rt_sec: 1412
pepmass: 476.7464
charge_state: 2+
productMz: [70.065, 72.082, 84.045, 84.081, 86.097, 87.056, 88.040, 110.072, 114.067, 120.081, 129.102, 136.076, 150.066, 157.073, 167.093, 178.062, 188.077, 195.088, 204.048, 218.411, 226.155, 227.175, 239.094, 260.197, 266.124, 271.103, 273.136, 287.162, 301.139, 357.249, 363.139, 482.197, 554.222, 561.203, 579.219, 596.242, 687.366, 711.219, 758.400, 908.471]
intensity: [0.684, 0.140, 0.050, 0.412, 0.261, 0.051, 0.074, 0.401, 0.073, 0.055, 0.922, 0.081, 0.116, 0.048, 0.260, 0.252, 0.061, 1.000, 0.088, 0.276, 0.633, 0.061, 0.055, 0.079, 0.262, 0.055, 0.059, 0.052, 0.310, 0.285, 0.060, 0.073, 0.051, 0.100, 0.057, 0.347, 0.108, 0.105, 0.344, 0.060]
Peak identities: y2 at 260.197 | y3 at 357.249 | y6 at 687.366 | y7 at 758.400 | b2 at 195.088 | b3 at 266.124 | b5 at 482.197 | b6 at 596.242 | b6-NH3 at 579.219 | a2 at 167.093 | internal PK at 226.155 | P immonium at 70.065 | E-H2O immonium at 84.045 | K-NH3 immonium at 84.081 | L/I immonium at 86.097 | N immonium at 87.056 | H immonium at 110.072
Call: GHASENPKL - 99%
Mods: none
Elemental formula: C40H65N13O14
Bond coverage: 5 of 8
Neutral mass: 951.478 Da
Stretches of unproven order: G1-H2, S4-E5, K8-L9

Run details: Sample source (organism): Homo sapiens. Undigested sample; no protease applied. Instrument for these spectra: orbitrap.